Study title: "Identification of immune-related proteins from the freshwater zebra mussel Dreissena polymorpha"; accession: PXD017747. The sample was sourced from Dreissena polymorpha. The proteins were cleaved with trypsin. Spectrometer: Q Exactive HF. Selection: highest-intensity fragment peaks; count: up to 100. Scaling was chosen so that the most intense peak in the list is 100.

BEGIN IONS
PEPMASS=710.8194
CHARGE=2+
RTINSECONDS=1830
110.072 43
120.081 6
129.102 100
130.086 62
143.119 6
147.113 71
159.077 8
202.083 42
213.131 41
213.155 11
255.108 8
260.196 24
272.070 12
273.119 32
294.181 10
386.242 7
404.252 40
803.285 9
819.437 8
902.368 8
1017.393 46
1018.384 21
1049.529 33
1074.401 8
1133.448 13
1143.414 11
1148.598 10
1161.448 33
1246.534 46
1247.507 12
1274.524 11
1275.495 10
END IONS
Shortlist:
1) (-17.03)-QC(+57.02)TC(+57.02)NRVDGSLK [99%]
Modifications: cyclisation to pyroglutamate on the N-terminus, carbamidomethylation on C2 and carbamidomethylation on C4; Formula: C55H93N19O21S2; Calculated monoisotopic mass: 1419.6235 Da; Precursor mass error: +0.5 ppm; Matched intensity: 62%; Backbone bonds with an ion: 7 of 11; Residues the ladder does not order: Q1-C2, T3-R6
Peak labels:
129.102  y1-H2O
130.086  y1-NH3
147.113  y1
260.196  y2
272.070  b2
386.242  y4-H2O
404.252  y4
803.285  b6
902.368  b7
1017.393  b8
1074.401  b9
1133.448  a10
1143.414  b10-H2O
1161.448  b10
1246.534  a11
1274.524  b11
Probably co-isolated: NSAVTEVQGMEKK (2+), giving b2 202.083, b3 273.119, y7 819.437, y9 1049.529, y10 1148.598